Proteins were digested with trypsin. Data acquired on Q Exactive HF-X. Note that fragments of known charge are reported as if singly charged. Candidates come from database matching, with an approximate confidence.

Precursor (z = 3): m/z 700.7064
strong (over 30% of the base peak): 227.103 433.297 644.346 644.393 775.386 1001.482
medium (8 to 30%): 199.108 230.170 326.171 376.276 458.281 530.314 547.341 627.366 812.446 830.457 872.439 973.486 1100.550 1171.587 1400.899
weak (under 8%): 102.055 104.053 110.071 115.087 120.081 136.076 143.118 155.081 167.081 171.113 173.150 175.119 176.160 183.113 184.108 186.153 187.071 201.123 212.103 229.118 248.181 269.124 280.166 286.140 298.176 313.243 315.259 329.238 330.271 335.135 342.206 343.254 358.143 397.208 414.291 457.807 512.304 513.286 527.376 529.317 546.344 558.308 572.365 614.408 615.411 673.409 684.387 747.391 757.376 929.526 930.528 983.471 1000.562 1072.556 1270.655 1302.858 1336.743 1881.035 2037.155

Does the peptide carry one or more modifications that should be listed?
The answer is yes: a TMT 6/10/11-plex tag on the N-terminus and a TMT 6/10/11-plex tag on K16.

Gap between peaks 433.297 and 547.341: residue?
Here the gap is 114.044, a match for asparagine (N) with its residue mass of 114.043.

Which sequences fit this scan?
- [+229.1629]-LDADMPEVAVEGPNGK[+229.1629] (0.99)

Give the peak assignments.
{"E immonium": 102.055, "M immonium": 104.053, "internal VA-CO": 143.118, "internal GP": 155.081, "internal VA": 171.113, "internal PN-CO": 184.108, "internal DA": 187.071, "internal PE-CO": 199.108, "internal EV-CO": 201.123, "internal PN": 212.103, "internal PE": 227.103, "internal EV": 229.118, "intact tag": 230.170, "internal GPN": 269.124, "internal VEG": 286.140, "a1": 315.259, "internal PEV": 326.171, "b1": 343.254, "internal MPE": 358.143, "y1": 376.276, "internal PEVA": 397.208, "y2": 433.297, "b2": 458.281, "b3": 529.317, "y3-NH3": 530.314, "y3": 547.341, "y4-NH3": 627.366, "b4": 644.346, "y4": 644.393, "y5-NH3": 684.387, "a5": 747.391, "b5-H2O": 757.376, "b5": 775.386, "y6-H2O": 812.446, "y6": 830.457, "b6": 872.439, "y7": 929.526, "y7 isotope": 930.528, "a7": 973.486, "b7-H2O": 983.471, "y8": 1000.562, "b7": 1001.482, "a8": 1072.556, "b8": 1100.550, "b9": 1171.587, "b10": 1270.655}